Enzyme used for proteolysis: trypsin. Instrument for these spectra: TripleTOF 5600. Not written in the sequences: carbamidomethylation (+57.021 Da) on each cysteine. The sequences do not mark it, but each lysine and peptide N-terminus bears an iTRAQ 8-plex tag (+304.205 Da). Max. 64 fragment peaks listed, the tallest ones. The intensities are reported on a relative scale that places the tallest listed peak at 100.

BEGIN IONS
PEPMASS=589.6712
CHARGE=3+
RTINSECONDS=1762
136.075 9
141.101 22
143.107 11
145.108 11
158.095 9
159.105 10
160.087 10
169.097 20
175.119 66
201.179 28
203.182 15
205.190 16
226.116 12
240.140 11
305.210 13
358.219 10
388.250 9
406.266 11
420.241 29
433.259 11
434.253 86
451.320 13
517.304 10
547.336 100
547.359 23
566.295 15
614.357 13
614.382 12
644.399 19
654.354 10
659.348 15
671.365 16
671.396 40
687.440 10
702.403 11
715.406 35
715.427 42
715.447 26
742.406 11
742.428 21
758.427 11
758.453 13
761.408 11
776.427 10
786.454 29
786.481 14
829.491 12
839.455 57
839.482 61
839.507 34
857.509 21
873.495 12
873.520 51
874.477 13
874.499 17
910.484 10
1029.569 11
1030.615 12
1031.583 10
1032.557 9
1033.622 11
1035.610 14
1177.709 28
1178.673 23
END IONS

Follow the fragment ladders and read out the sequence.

A precursor at m/z 589.6712 with charge 3+ means a neutral mass of 1765.992 Da.

y series, read from the C-terminus, beginning at water plus a proton (19.018):
y1 175.119: +156.101 = R
y? 517.304: +342.185 = perhaps R + W (order unknown)
y? 614.357: +97.053 = P
y? 671.396: +57.039 = G
y? 742.428: +71.032 = A
y? 839.482: +97.054 = P
Final y -> MH+: 927.52 = a stretch that the mass alone does not identify

b ladder, starting at 1.007 for a proton, read from the N-terminus:
b1 434.253: +433.246 = E with the terminal +304.21
b2 547.336: +113.083 = L/I
b3 644.399: +97.063 = P
b4 715.427: +71.028 = A
b5 786.454: +71.027 = A
b6 857.509: +71.055 = A

b 857.509 plus y 839.482 differs from the neutral mass plus two protons by 71.02 = A

So far the sequence reads ELPAAAAPAGP<gap 342.185>R, with masses in place of the unread parts. L stands for leucine or isoleucine, which have the same mass.

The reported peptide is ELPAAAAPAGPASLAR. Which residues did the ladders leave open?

ASLA accounts for the 342.185 gap (calc. 342.190).
Its calculated mass is 1765.999 Da, and the precursor gives 1765.992.

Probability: 0.99
Peak identities: y1 (175.119) | y5 (517.304) | y6 (614.357) | y7 (671.396) | y8 (742.428) | y9 (839.482) | y9++ (420.241) | b1 (434.253) | b2 (547.336) | b3 (644.399) | b4 (715.427) | b5 (786.454) | b6 (857.509) | y1-NH3 (158.095) | y7-NH3 (654.354) | a1 (406.266) | a4 (687.440) | internal PA-CO (141.101) | internal PA (169.097)